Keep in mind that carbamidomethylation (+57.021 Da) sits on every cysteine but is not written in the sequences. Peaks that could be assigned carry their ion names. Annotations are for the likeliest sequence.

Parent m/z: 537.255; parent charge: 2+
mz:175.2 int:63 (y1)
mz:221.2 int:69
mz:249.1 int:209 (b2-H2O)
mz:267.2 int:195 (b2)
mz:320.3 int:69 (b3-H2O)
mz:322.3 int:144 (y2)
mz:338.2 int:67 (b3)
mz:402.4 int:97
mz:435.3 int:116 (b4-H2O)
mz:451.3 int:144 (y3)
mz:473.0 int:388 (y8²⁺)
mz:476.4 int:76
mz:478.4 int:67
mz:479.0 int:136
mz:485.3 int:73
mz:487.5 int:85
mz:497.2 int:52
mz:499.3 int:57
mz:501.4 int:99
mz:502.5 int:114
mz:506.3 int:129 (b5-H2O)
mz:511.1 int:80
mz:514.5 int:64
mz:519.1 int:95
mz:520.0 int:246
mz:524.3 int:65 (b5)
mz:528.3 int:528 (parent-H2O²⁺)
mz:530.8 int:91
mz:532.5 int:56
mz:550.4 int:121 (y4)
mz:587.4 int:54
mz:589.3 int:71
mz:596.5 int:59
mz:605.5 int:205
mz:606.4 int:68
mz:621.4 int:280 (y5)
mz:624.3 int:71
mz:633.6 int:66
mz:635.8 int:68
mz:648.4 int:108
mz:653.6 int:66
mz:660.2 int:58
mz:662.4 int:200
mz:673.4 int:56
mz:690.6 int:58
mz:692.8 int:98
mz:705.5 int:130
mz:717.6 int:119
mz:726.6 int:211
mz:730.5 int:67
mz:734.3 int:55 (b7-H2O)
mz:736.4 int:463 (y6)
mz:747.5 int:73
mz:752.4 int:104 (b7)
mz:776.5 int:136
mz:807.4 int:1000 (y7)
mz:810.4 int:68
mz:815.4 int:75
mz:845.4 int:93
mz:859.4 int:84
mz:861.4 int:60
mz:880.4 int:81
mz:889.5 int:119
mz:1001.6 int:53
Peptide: EHADAVEFR (0.99)
Mods: none; Monoisotopic mass: 1072.4938 Da; Matched intensity: 49%; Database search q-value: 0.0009; Neutral mass: 1072.495 Da; Order taken from the database: none

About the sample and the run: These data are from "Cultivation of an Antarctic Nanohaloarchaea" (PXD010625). Sample conditions: run type: fraction series; organism: Candidatus Nanohaloarchaeum antarcticus with Halorubrum lacusprofundi (enrichment co-culture); material: cells (whole cell protein extract); extract: SDS-PAGE gel slice, in-gel trypsin digest; fraction: gel slice below 52 kDa. The digesting enzyme was trypsin. What were the spectra measured on? Orbitrap Fusion Lumos. Expect fragment mass errors of up to 0.5 m/z.